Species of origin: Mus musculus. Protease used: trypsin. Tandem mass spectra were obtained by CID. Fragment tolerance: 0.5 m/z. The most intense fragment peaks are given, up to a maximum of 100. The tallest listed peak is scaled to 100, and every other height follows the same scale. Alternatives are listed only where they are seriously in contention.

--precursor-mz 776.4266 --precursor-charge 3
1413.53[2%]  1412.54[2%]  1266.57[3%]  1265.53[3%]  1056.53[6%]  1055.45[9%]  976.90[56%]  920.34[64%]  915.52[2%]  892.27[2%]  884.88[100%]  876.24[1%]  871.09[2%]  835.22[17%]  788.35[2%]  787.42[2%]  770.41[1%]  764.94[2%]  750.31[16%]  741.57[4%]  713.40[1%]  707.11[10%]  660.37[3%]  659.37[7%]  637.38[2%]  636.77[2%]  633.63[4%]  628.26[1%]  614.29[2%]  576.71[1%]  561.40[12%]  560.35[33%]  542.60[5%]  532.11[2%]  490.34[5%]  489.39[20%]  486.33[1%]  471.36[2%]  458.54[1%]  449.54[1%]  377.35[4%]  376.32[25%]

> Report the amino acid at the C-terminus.
Lysine, written K.

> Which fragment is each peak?
b12(2+) at 884.88 | b13(2+) at 920.34 | b14(2+) at 976.90 | y3 at 560.35 | y1 at 376.32 | y2 at 489.39 | b11(2+) at 835.22 | y3 M+1 at 561.40 | b9(2+) at 707.11 | b6 at 1055.45 | y4 at 659.37 | b6 M+1 at 1056.53 | y2 M+1 at 490.34 | y1 M+1 at 377.35 | b8 at 1265.53 | b8 M+1 at 1266.57 | y4 M+1 at 660.37 | b9 M+1 at 1413.53 | b9 at 1412.54 | y5 at 787.42 | y9(2+) at 636.77 | b3-NH3 at 614.29 | y6 at 915.52

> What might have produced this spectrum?
(tmt)-LC(cam)QTC(cam)YPLFQQVAIK(tmt) - 0.99

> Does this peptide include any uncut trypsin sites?
Zero.